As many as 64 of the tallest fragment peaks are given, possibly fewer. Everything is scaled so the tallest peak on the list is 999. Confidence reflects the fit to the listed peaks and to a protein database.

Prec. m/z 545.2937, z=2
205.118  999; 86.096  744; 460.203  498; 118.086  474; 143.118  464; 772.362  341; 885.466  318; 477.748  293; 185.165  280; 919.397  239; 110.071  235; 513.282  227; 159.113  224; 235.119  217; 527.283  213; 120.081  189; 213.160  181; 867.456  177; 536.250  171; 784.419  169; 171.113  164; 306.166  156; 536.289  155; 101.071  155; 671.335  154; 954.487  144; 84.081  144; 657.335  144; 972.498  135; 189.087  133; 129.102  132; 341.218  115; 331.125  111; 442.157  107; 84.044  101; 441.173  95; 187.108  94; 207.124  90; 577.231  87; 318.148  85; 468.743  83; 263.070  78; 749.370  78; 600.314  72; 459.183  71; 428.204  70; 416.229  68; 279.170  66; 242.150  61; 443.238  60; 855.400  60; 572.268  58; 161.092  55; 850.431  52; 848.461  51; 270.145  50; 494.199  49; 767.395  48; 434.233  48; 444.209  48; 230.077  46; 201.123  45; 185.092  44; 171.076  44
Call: VLQTNDLTSV
Certainty: 99%
Also possible: -
Precursor mass error: +1.4 ppm
Matched intensity: 50%
Bonds covered: 6 of 9
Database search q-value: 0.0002
Protein: Microspherule protein 1 (MCRS1, Q96EZ8)
Protein positions: 147-156
Species: Homo sapiens
Neutral mass: 1088.573 Da
Residues whose order the peaks leave open: V1-L2, T4-D6
Peak annotations: {"y1+ +V": 118.086, "y2+ +S": 205.118, "y3+ +T": 306.166, "y7+": 749.370, "b2+ +VL": 213.160, "b3+ +Q": 341.218, "b6+ +TND": 671.335, "b7+ +L": 784.419, "b8+ +T": 885.466, "b9+ +S": 972.498, "y2-H2O+": 187.108, "b7-NH3+": 767.395, "b8-H2O+": 867.456, "b9-H2O+": 954.487, "a2+": 185.165, "prec-H2O++": 536.289, "int(TS-CO)": 161.092, "int(TS-H2O)": 171.076, "int(TS)": 189.087, "int(ND)": 230.077, "int(LQ)": 242.150, "int(TND)": 331.125, "int(TNDL)": 444.209, "int(QTND)": 459.183, "imm Q-NH3": 84.044, "imm L/I": 86.096, "imm Q": 101.071}
Probable co-eluting peptide: GLM[Oxidation]DGSPHFL/2 at m/z 545.26, with b2+ 171.113, y2+ 279.170, b3+ 318.148, y3+ 416.229, y4+ 513.282, b6+ 577.231, y5+ 600.314, y6+ 657.335, y7+ 772.362, y8+ 919.397

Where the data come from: Taxonomy: Homo sapiens. Sample conditions: run type: fraction series; strain: SK-N-MC expressing HLA-A*02:01; material: cells; health: Ewing sarcoma; treatment: interferon gamma; dose: 100 IU/mL; time: 24 h; extract: HLA class I peptides (bb7.2 immunoprecipitation); fraction: 6. Measurement was carried out with no protease digestion. Instrument: Orbitrap Fusion, HCD.